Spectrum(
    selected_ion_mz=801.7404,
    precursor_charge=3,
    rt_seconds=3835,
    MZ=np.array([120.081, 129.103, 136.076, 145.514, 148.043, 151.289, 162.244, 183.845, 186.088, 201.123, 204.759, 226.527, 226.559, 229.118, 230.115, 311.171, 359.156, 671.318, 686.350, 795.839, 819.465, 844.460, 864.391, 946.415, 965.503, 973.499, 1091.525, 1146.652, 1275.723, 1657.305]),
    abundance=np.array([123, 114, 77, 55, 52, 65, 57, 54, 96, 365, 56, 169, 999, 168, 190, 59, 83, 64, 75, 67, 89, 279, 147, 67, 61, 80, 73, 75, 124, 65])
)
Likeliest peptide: DITQEEPSEVEAQKANLNFIK 90%
Modifications: none | Mass error: +1.2 ppm | Bonds covered: 6 of 20 | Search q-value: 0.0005 | Source protein: Succinate--CoA ligase [ADP-forming] subunit beta, mitochondrial (FOMPIDRAFT_1124906, S8E1R9) | Measured neutral mass: 2402.199 Da | Stretches of unproven order: D1-I2, T3-Q4, P7-V10, A12-K14, A15-K21
Explained peaks: 201.123 (a2) | 844.460 (y15++) | 229.118 (b2) | 1275.723 (y11) | 120.081 (imm F) | 129.103 (y1-H2O) | 819.465 (y7) | 359.156 (int. TQE) | 973.499 (y17++) | 1146.652 (y10)

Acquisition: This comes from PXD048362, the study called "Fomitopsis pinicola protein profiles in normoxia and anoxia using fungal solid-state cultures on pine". Taxonomy: Fomitopsis pinicola. Proteins were digested with trypsin. The instrument in this experiment was Orbitrap Exploris 480.